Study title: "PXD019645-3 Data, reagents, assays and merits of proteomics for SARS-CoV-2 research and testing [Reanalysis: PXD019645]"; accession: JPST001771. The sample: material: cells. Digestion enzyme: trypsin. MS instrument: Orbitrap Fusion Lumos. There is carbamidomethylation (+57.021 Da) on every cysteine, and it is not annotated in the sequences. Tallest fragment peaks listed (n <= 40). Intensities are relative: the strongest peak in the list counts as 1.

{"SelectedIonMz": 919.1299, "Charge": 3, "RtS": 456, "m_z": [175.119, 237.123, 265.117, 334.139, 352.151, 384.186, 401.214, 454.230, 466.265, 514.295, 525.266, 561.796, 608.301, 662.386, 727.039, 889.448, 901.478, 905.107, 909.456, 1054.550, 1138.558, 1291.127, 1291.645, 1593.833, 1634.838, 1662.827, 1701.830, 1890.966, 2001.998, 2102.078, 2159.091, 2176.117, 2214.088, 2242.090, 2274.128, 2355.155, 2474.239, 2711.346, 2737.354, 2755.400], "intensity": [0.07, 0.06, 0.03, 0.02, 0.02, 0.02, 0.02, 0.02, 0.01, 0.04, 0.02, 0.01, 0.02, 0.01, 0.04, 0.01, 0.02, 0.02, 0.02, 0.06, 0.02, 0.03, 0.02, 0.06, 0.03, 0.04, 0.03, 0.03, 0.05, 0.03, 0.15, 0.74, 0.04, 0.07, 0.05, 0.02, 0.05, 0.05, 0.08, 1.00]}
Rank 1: TYSIDGPNASRPQSARPSINEIPER
Certainty: 0.90
PTMs: none | Monoisotopic mass: 2754.3685 Da | Mass error: -0.2 ppm | Explained intensity: 53% | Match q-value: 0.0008
Identified fragments: [(175.12, "y1"), (237.12, "a2"), (265.12, "b2"), (334.14, "b3-H2O"), (352.15, "b3"), (384.19, "y3-NH3"), (401.21, "y3"), (454.23, "int(NEIP)"), (514.30, "y4"), (1054.55, "y9"), (1291.13, "b24++"), (1593.83, "y14"), (1701.83, "b16"), (1890.97, "y17-NH3"), (2102.08, "y19-NH3"), (2159.09, "y20-NH3"), (2176.12, "y20"), (2214.09, "a21"), (2242.09, "b21"), (2274.13, "y21-NH3"), (2355.16, "b22"), (2474.24, "y23-NH3")]